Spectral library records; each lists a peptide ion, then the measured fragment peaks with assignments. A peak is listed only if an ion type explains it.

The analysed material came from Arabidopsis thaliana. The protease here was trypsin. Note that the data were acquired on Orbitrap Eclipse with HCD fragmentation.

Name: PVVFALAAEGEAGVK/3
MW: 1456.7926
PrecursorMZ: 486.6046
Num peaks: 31
102.054 15 immonium E
115.086 14 int. AA-CO
120.080 17 immonium F
129.101 15 y1-H2O
130.086 7 y1-NH3
143.081 15 int. AA
147.112 17 y1
169.132 27 a2
173.091 14 int. AE-CO
187.070 6 int. EG
197.128 38 b2
201.086 22 int. AE
219.114 6 int. FA
246.183 9 y2
258.108 7 int. AEG
296.196 36 b3
303.202 23 y3
318.180 9 int. VFA
332.198 8 int. FAL
374.239 33 y4
431.266 7 int. VFAL
443.264 23 b4
514.302 75 b5
560.304 100 y6
599.389 11 a6
627.386 40 b6
671.339 18 y7-H2O
689.346 62 y7
698.421 19 b7
760.384 57 y8
831.427 20 y9
Assignment confidence: secure

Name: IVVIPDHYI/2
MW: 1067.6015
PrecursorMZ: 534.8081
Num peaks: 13
86.096 98 immonium L/I
110.071 13 immonium H
136.076 10 immonium Y
185.165 100 a2
213.160 75 b2
312.228 22 b3
350.145 26 int. PDH
432.224 19 y3
513.209 23 int. PDHY
626.290 20 y5-H2O
644.302 76 y5
757.387 21 y6
856.453 19 y7
Assignment confidence: probable

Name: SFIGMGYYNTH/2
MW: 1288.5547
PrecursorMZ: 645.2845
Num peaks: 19
104.052 8 immonium M
110.071 15 immonium H
120.080 22 immonium F
136.075 9 immonium Y
156.076 21 y1
171.112 7 int. IG
207.112 100 a2
235.107 50 b2
257.123 15 y2
353.151 8 y3-H2O
371.165 12 y3
534.230 14 y4
697.298 9 y5
754.310 25 y6
885.360 8 y7
924.372 7 y8-H2O
925.357 11 y8-NH3
942.376 42 y8
1055.447 10 y9
Assignment confidence: secure